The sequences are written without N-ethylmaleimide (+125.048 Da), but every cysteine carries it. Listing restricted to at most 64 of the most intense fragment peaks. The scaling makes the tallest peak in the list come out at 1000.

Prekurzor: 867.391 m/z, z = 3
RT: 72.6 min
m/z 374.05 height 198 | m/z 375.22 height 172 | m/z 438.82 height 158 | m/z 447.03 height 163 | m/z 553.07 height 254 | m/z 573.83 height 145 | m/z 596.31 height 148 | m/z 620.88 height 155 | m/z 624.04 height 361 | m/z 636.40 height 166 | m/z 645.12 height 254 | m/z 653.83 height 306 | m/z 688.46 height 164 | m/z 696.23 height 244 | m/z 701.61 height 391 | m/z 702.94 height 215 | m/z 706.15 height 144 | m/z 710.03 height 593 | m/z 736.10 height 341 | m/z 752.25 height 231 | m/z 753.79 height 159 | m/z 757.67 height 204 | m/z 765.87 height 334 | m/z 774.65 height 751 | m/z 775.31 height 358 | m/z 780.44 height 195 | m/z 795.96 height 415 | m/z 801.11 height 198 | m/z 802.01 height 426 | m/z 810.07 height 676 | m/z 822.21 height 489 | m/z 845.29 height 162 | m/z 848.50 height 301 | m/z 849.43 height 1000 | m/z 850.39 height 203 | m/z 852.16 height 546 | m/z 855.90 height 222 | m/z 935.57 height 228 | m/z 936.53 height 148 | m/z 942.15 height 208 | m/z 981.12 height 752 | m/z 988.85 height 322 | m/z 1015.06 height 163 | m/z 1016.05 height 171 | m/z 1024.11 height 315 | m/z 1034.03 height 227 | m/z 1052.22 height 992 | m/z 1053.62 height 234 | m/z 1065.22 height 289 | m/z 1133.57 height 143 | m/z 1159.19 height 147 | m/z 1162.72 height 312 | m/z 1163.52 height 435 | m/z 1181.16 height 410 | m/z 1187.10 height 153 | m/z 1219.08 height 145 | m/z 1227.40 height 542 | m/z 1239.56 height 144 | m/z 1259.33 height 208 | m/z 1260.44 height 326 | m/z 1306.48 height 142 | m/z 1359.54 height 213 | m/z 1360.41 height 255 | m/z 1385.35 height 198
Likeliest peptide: ENVHILNGNAEDLEAECANYEK
P(correct): 99%
Other possibilities: none found
PTMs: only the fixed ones
Explained intensity: 42%
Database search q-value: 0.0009
Residues the ladder does not order: E1-L6, N7-E11, N19-Y20
What each peak is: 1052.22: y8 | 981.12: y7 | 774.65: b14 2+ | 810.07: b15 2+ | 710.03: b13 2+ | 852.16: y6 | 1227.40: b21 2+ | 1181.16: y9 | 624.04: y5 | 988.85: b17 2+ | 1024.11: b18 2+ | 1162.72: b20 2+ | 653.83: b12 2+ | 645.12: b12-NH3 2+ or b12-H2O 2+ | 553.07: y4 | 696.23: y11-H2O 2+ | 596.31: b11 2+ | 706.15: b6 | 1306.48: b12

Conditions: The digestion used trypsin. Mass spectrometer Orbitrap Fusion Lumos, fragmentation CID. Low-resolution MS/MS; allow 0.5 m/z on fragment masses.